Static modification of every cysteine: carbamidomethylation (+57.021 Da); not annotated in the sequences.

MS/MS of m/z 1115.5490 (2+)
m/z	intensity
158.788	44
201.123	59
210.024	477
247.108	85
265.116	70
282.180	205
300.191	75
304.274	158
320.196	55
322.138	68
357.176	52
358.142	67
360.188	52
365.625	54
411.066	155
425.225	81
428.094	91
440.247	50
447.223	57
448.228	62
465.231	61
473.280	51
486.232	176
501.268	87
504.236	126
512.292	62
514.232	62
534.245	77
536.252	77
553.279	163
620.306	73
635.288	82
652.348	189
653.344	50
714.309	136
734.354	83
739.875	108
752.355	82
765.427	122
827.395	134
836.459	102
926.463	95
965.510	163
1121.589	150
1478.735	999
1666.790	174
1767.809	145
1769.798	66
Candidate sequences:
  VSLYTGMPMEGVEALVQFMK (prob. 0.99)
Modified residues: none; Molecular formula: C100H160N22O29S3; Theoretical neutral mass: 2229.0884 Da; Precursor error: -2.2 ppm; Matched intensity: 56%; Cleavages seen: 10 of 19; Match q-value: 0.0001; From protein: phosphoserine transaminase (TGGT1_218780, S7V1C2); Measured neutral mass: 2229.083 Da; Stretches of unproven order: V1-L3, Y4-T5, G6-M7, P8-E10, G11-V12, F18-K20
Assigned peaks: int. SL = 201.123 | int. YT-H2O = 247.108 | int. YT = 265.116 | b3-H2O = 282.180 | b3 = 300.191 | int. YTG = 322.138 | int. GVEA = 357.176 | int. PME = 358.142 | y3 = 425.225 | int. SLYT = 465.231 | int. PMEGV = 514.232 | y4-NH3 = 536.252 | y4 = 553.279 | y5 = 652.348 | b7-H2O = 734.354 | y13(2+) = 739.875 | b7 = 752.355 | y6 = 765.427 | y7 = 836.459 | y8 = 965.510 | y10 = 1121.589 | y13 = 1478.735 | y15 = 1666.790

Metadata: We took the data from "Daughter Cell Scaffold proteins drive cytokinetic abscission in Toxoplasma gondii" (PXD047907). The sample originates from Toxoplasma gondii GT1. Sample conditions: material: tachyzoites. The proteins had been digested by trypsin. The spectra were recorded on Q Exactive.